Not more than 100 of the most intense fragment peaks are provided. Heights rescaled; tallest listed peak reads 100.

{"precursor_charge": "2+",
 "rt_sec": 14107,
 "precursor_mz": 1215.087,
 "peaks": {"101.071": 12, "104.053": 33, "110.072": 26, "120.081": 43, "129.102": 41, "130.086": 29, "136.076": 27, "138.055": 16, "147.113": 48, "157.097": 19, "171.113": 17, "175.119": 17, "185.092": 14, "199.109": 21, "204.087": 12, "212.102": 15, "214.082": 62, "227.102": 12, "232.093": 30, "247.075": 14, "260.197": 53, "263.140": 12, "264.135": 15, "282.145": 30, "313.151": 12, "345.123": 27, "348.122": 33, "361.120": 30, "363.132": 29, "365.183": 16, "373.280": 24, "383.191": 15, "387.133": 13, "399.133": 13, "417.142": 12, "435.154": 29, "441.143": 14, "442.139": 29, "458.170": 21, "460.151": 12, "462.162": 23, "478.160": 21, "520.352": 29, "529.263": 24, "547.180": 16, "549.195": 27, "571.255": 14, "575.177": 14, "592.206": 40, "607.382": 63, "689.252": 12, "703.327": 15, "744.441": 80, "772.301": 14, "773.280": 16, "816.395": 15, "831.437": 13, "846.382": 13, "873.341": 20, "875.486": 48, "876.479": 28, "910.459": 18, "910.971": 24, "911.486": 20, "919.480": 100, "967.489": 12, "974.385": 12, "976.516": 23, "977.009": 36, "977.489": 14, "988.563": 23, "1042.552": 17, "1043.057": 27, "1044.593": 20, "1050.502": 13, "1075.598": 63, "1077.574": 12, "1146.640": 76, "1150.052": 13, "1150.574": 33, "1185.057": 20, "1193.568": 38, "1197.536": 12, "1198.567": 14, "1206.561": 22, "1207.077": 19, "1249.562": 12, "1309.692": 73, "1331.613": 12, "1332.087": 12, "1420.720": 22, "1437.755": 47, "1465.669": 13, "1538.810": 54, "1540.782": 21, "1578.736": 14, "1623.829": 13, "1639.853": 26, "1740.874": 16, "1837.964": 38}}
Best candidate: (+43.01)-STMDNPTTTQYASLMHSFILK
Chance of being right: 99%
Modified residues: carbamylation on the N-terminus | Formula: C105H165N27O35S2 | Monoisotopic mass: 2428.1403 Da | Intensity explained: 67% | Bonds covered: 20 of 20 | From protein: Dynein light chain roadblock-type 1 (DYNLRB1, Q9NP97) | Residues: 32-52 | Species: Homo sapiens | Observed mass: 2428.159 Da | Order not fixed by the main ion series: none
Assignments:
147.11 y1+
260.20 y2+
373.28 y3+
520.35 y4+
607.38 y5+
744.44 y6+
875.49 y7+
988.56 y8+
1075.60 y9+
1146.64 y10+
1309.69 y11+
1437.76 y12+
1538.81 y13+
1639.85 y14+
1740.87 y15+
1837.96 y16+
919.48 y16++
976.52 y17++
1150.05 y20++
232.09 b2+
363.13 b3+
478.16 b4+
592.21 b5+
689.25 b6+
129.10 y1-H2O+
130.09 y1-NH3+
1420.72 y12-NH3+
910.97 y16-NH3++
967.49 y17-H2O++
214.08 b2-H2O+
345.12 b3-H2O+
460.15 b4-H2O+
575.18 b5-NH3+
772.30 b7-H2O+
773.28 b7-NH3+
873.34 b8-H2O+
974.39 b9-H2O+
1206.56 precursor-NH3++
171.11 int PT-CO
199.11 int PT
212.10 int NP
247.08 int MD
313.15 int NPT
348.12 int TMD
361.12 int MDN
458.17 int MDNP
462.16 int TMDN
529.26 int PTTTQ
101.07 Imm-Q
104.05 Imm-M
110.07 Imm-H
120.08 Imm-F
136.08 Imm-Y

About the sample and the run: Taxon: Homo sapiens. Recorded for this sample: material: cell line; strain: KURAMOCHI. Digest: trypsin. Spectra were acquired by HCD fragmentation.